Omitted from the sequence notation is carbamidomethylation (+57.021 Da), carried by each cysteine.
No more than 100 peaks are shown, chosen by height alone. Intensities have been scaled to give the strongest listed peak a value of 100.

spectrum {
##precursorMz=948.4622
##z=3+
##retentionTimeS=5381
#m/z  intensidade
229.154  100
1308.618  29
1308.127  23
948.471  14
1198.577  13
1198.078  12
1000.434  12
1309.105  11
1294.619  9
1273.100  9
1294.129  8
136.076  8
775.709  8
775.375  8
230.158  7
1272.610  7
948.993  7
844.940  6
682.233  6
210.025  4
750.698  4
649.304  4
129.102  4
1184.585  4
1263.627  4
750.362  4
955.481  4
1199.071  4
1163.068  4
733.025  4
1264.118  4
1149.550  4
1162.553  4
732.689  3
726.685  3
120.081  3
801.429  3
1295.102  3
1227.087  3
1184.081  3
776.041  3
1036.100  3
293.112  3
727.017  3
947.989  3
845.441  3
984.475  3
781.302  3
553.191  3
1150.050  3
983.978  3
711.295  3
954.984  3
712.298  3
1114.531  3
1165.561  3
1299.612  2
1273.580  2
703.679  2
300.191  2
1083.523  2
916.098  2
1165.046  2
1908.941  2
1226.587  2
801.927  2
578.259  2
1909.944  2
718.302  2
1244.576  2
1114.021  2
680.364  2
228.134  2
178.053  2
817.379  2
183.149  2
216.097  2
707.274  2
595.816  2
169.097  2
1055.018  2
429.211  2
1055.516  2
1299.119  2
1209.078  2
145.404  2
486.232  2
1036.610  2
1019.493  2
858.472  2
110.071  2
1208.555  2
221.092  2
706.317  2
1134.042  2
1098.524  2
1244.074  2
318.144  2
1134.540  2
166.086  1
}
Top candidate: YGPPYAGPGVTHVIVREDPCYSAGAPL
Probability: 0.90
Modified residues: only the fixed ones | Chemical formula: C129H191N33O38S | Bonds covered: 12 of 26 | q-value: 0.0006 | Measured neutral mass: 2842.365 Da
Marked peaks: Imm-H = 110.071; Imm-Y = 136.076; internal AP = 169.097; internal SAG = 216.097; b2 = 221.092; y2 = 229.154; y2 isotope = 230.158; y3 = 300.191; b3 = 318.144; internal PPYA = 429.211; internal PPYAG = 486.232; b5 = 578.259; b6 = 649.304; b7 = 706.317; b18++ = 954.984; b18++ isotope = 955.481; y18-NH3++ = 983.978; y18-NH3++ isotope = 984.475; b20++ = 1083.523; b21++ = 1165.046; b22++ = 1208.555; b23++ = 1244.074; b23++ isotope = 1244.576; y24++ = 1263.627; y24++ isotope = 1264.118; b24++ = 1272.610; b25-H2O++ = 1299.119; b25-H2O++ isotope = 1299.612; b25++ = 1308.127; b25++ isotope = 1308.618; b18 = 1908.941; b18 isotope = 1909.944

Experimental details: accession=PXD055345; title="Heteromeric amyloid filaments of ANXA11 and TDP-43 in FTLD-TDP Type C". The material is from Homo sapiens. Experimental condition: material: prefrontal cortex, sarkosyl-insoluble filament extract; clinical group: FTLD-TDP type C; extract: sarkosyl-insoluble, chymotrypsin digest; fraction: 1. Protein cleavage by chymotrypsin. Instrument and fragmentation method: Q Exactive Plus, HCD.